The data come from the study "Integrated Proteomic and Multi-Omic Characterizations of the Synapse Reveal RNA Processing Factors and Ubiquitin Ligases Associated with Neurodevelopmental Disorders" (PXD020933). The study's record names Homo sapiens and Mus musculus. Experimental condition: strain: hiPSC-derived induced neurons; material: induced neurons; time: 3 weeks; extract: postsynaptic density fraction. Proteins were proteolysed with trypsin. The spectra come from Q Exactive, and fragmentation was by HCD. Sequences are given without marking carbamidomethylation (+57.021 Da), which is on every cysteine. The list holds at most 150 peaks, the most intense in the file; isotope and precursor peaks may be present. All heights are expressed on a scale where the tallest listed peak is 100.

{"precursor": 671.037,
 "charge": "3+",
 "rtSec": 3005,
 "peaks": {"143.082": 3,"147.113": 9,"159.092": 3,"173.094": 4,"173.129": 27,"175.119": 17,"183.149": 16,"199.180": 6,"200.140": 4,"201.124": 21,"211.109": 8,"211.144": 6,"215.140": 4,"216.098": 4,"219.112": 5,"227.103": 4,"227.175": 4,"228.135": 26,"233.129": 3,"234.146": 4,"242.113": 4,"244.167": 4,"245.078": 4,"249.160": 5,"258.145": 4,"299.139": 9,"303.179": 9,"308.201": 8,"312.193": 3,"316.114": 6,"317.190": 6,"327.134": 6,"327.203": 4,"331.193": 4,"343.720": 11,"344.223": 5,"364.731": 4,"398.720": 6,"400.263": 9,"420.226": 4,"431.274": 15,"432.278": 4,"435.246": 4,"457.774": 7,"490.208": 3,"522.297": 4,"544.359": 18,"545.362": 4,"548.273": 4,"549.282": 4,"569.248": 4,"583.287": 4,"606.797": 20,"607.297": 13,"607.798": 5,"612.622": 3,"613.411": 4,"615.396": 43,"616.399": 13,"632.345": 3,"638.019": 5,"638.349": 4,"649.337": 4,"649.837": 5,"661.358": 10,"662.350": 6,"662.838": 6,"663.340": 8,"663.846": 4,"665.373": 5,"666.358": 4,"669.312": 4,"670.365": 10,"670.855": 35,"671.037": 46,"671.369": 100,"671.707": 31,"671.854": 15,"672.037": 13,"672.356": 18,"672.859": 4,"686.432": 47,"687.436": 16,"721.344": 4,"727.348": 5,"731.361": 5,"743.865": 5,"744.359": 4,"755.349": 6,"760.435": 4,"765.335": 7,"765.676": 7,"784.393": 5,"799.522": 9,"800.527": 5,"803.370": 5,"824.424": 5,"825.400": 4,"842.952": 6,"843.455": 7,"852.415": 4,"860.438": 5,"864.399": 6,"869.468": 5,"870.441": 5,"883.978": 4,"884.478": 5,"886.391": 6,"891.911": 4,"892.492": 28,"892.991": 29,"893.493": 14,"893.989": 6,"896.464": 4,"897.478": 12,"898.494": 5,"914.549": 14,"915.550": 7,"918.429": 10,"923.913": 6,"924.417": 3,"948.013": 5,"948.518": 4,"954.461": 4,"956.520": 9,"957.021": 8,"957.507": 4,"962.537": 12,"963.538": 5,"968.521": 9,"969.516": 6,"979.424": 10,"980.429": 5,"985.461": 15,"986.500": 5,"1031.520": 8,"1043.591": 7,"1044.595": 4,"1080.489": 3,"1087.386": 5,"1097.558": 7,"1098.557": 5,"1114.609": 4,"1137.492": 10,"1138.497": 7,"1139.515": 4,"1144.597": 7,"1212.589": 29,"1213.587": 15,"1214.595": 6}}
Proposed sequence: VQVERDGLAEDLAALKQR (confidence 99%)
Calculated monoisotopic mass: 2010.0858 Da | Bond coverage: 14 of 17 | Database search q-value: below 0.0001 | Observed mass: 2010.089 Da
Fragment ions:
143.082,internal-AA
175.119,y1
200.140,a2
211.109,b2-NH3
228.135,b2
245.078,internal-ED
303.179,y2
308.201,y5^2+
316.114,internal-AED
327.203,b3
343.720,y6^2+
344.223,y6^2+ iso1
400.263,y7^2+
431.274,y3
432.278,y3 iso1
457.774,y8^2+
522.297,y9^2+
544.359,y4
545.362,y4 iso1
606.797,b11^2+
607.297,b11^2+ iso1
607.798,b11^2+ iso2
615.396,y5
616.399,y5 iso1
638.019,y17^3+
638.349,y17^3+ iso1
663.340,b12^2+
663.846,b12^2+ iso1
671.037,prec^3+
671.369,prec^3+ iso1
671.707,prec^3+ iso2
672.037,prec^3+ iso3
686.432,y6
687.436,y6 iso1
784.393,b7
799.522,y7
800.527,y7 iso1
842.952,y15^2+
843.455,y15^2+ iso1
883.978,y16-NH3^2+
884.478,y16-NH3^2+ iso1
892.492,y16^2+
892.991,y16^2+ iso1
893.493,y16^2+ iso2
893.989,y16^2+ iso3
897.478,b8
914.549,y8
915.550,y8 iso1
948.013,y17-NH3^2+
948.518,y17-NH3^2+ iso1
956.520,y17^2+
957.021,y17^2+ iso1
968.521,b9
969.516,b9 iso1
1043.591,y9
1044.595,y9 iso1
1097.558,b10
1098.557,b10 iso1
1212.589,b11
1213.587,b11 iso1
1214.595,b11 iso2